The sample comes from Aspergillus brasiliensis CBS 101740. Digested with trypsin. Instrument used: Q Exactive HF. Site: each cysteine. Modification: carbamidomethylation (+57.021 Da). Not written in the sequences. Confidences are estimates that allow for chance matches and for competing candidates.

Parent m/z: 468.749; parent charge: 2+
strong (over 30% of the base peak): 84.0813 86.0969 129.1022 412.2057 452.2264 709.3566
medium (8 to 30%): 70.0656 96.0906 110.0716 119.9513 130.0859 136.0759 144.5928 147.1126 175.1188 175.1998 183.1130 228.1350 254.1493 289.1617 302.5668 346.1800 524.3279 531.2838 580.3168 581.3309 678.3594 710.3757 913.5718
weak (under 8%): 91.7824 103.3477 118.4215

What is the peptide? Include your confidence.
LNEKYNR
Estimated probability: 0.99
Not ruled out: none

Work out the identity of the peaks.
84.0813,imm K-17
86.0969,imm L/I
136.0759,imm Y
175.1188,y_1
228.1350,b_2
289.1617,y_2
346.1800,y_5-18^2
412.2057,y_6^2
452.2264,y_3
580.3168,y_4
709.3566,y_5